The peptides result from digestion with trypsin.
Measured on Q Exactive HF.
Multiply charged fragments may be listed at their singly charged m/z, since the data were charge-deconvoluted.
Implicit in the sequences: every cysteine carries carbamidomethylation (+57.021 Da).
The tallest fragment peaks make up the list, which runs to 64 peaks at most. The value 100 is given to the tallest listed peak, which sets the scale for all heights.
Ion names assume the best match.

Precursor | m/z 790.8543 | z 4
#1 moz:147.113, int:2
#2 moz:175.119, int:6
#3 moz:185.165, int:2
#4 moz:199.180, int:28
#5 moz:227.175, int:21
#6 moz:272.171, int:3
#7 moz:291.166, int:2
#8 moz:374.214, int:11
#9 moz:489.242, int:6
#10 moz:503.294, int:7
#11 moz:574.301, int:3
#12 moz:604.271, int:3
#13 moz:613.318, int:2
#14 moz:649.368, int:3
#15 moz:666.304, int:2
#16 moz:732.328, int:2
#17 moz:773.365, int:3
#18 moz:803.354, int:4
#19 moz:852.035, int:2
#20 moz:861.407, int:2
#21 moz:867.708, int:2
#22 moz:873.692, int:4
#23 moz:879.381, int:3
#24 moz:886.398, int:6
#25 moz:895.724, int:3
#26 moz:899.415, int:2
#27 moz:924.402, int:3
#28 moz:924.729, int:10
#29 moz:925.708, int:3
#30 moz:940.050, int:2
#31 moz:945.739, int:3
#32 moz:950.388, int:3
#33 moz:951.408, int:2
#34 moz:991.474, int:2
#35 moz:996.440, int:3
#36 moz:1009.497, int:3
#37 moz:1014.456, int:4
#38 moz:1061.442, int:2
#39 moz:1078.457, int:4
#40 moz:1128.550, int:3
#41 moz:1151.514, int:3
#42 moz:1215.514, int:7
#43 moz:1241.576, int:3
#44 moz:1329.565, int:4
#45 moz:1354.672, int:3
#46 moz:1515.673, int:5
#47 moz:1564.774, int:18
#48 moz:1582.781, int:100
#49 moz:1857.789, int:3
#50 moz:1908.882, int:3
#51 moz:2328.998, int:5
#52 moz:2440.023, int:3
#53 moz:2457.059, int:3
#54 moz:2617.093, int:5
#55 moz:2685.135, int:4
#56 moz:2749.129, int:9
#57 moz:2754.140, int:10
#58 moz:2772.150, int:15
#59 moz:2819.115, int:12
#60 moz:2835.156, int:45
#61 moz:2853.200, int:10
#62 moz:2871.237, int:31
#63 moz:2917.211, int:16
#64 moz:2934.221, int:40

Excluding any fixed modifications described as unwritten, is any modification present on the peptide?
Yes. Modification(s): oxidation on M20.

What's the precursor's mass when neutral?
Computed: 3159.388 Da. Method: (m/z − 1.00728) × 4.

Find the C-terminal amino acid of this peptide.
R, that is, arginine.

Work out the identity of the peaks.
175.119: y1 +R, 374.214: y3 +AQ, 489.242: y4 +D, 604.271: y5 +D, 732.328: y6 +Q, 803.354: y7 +A, 950.388: y8 +M(ox), 1078.457: y9 +Q, 1215.514: y10 +H, 1329.565: y11 +N, 1515.673: y13 +SV, 879.381: y15++ +NQ, 2328.998: y20, 2457.059: y21 +Q, 2617.093: y22 +C, 2835.156: y24 +SM, 2934.221: y25 +V, 227.175: b2 +LL, 886.398: y8-CH4SO, 1014.456: y9-CH4SO, 1061.442: y9-NH3, 1151.514: y10-CH4SO, 2440.023: y21-NH3, 2917.211: y25-NH3, 199.180: a2

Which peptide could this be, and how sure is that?
LLVSMCQGNRDENQSVNHQM(ox)AQDDAQR
Est. probability: 99%

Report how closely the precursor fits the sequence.
Error 0.0 ppm vs. calculated m/z 790.8543.

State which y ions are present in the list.
y1, y3, y4, y5, y6, y7, y8, y9, y10, y11, y13, y15, y20, y21, y22, y24 and y25.